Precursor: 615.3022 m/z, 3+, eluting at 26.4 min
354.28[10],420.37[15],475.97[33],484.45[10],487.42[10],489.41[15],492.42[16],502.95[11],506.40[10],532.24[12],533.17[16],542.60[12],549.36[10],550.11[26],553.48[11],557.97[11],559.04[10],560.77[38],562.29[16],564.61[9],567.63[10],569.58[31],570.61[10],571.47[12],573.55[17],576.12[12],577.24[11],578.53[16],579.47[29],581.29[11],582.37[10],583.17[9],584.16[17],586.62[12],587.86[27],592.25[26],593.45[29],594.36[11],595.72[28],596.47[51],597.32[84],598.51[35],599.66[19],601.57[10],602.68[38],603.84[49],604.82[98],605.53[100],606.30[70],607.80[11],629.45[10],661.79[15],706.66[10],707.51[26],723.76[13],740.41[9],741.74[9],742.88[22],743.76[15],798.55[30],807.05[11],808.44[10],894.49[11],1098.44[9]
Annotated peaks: y9 = 894.49; y11^2+ +SR = 569.58; b8 = 707.51; b10^2+ +SR = 475.97; b15^2+ = 742.88; b17^2+ +GA = 807.05
Ranking:
1. ALGGFGFGSRAFMGQGAGR - 25%

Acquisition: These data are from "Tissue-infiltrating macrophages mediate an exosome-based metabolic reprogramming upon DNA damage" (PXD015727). Species: Mus musculus. The study asks how persistent DNA damage in macrophages lacking the ERCC1-XPF repair endonuclease drives extracellular vesicle secretion and systemic metabolic changes. For proteomics, conditioned serum-free media from Ercc1-deficient (Er1F/-) and control (Er1F/+) bone marrow-derived macrophages were separated by SDS-PAGE. Each lane was cut into gel slices and analysed by label-free LC-MS/MS. Sample conditions: run type: fraction series; material: bone marrow-derived macrophage conditioned medium; medium: serum-free medium; time: 24 hours culture; extract: SDS-PAGE gel slices, in-gel trypsin digest. Proteins were proteolysed with trypsin. Tandem mass spectra were obtained on LTQ Orbitrap. Fragment m/z values are accurate only to about 0.5.